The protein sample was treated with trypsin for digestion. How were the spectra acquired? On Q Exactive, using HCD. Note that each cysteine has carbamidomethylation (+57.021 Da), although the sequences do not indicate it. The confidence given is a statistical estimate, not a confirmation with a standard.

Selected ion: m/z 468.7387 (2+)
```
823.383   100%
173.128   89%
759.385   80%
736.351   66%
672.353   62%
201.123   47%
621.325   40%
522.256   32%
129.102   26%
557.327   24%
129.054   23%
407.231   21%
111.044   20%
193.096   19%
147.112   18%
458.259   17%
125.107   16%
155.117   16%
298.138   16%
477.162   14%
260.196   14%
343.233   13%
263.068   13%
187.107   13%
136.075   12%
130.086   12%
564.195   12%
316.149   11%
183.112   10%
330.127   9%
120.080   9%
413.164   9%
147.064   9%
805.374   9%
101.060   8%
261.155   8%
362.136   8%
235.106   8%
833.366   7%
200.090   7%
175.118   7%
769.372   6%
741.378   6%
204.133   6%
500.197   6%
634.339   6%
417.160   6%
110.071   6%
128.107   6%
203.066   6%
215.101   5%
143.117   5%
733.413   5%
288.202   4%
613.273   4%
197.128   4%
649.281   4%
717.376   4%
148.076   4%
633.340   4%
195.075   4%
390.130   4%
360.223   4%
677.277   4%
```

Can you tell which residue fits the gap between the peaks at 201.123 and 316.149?
Subtraction gives 115.026, which matches the residue mass of aspartate (D) (115.027).

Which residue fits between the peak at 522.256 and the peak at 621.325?
The two peaks differ by 99.069; this matches valine (V), residue mass 99.068.

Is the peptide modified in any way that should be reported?
Yes, modified as follows: oxidation on M6.

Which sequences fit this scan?
LSDVDM[+15.9949]IK
Probability: 99%

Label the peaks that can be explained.
147.11 -> y1 | 260.20 -> y2 | 407.23 -> y3 | 522.26 -> y4 | 621.33 -> y5 | 736.35 -> y6 | 823.38 -> y7 | 201.12 -> b2 | 316.15 -> b3 | 677.28 -> b6 | 129.10 -> y1-H2O | 130.09 -> y1-NH3 | 343.23 -> y3-CH4SO | 458.26 -> y4-CH4SO | 557.33 -> y5-CH4SO | 672.35 -> y6-CH4SO | 759.39 -> y7-CH4SO | 805.37 -> y7-H2O | 183.11 -> b2-H2O | 298.14 -> b3-H2O | 173.13 -> a2 | 649.28 -> a6 | 187.11 -> internal DV-CO | 203.07 -> internal SD | 215.10 -> internal DV | 263.07 -> internal DM[+15.9949] | 330.13 -> internal DVD | 362.14 -> internal VDM[+15.9949] | 417.16 -> internal SDVD | 477.16 -> internal DVDM[+15.9949]